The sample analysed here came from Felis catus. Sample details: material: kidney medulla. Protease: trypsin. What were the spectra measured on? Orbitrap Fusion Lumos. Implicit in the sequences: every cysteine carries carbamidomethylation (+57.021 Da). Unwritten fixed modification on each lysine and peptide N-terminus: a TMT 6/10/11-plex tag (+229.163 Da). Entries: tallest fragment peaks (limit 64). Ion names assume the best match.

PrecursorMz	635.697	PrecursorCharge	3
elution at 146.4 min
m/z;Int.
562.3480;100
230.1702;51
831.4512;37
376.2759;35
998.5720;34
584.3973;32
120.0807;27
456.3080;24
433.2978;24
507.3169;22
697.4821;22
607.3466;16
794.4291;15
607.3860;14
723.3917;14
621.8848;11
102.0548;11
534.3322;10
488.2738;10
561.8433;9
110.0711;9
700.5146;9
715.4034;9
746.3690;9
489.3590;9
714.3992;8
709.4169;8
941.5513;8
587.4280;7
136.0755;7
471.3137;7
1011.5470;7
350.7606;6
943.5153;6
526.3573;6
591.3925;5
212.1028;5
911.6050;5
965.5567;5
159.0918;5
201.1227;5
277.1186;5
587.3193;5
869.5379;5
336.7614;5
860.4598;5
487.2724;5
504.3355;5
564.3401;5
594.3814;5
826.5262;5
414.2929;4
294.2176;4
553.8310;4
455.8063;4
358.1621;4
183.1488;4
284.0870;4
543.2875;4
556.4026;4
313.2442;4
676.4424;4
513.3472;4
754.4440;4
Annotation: y1 +K 376.28; y2 +M 507.32; y4 +SE 723.39; y5 +A 794.43; b2 +AL 414.29; b3 +G 471.31; b4 +L 584.40; b5 +L 697.48; b6 +E 826.53; b7 +N[+0.9840] 941.55; b8 +G 998.57; a4 556.40; int(LEN[+0.9840]) 358.16; immonium E 102.05; cleaved tag 230.17
Matches:
1. ALGLLEN[+0.9840]GLASEMK - 99%
Chemical formula: C78[13C]8H147N17[15N]2O26S | Calculated mass: 1904.0694 Da | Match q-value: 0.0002 | Organism: Felis catus